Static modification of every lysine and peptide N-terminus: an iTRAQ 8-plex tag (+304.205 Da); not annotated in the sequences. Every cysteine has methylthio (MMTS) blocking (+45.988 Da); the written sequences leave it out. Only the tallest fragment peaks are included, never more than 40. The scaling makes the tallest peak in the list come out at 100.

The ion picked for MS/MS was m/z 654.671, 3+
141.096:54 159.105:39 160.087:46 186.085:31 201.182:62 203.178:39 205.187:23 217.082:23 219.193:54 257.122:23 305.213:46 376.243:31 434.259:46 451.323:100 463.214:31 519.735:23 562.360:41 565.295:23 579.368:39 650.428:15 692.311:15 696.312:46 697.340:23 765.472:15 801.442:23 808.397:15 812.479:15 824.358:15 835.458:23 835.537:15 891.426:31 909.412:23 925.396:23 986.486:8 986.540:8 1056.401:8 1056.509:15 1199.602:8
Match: EMDQTM[Oxidation]AANAQK
Confidence: 95%
Competing matches: none close
Modified residues: oxidation on M6; Formula: C66[13C]14H136N22[15N]2O28S2; Backbone bonds with an ion: 6 of 11; Source protein: UMP-CMP kinase (CMPK1, P30085); Residues: 75-86; Residues the ladder does not order: D3-Q4, M6-A10
Explained peaks: 451.323 [y1], 434.259 [b1], 305.213 [whole tag], 562.360 [y2-NH3], 579.368 [y2], 891.426 [b5-H2O], 565.295 [b2], 909.412 [b5], 808.397 [b4]

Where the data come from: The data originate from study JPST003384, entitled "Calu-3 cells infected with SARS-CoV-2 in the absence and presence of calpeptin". Sample origin: Homo sapiens. Recorded for this sample: strain: Calu-3; material: cells. Enzyme: trypsin. The instrument was TripleTOF 5600.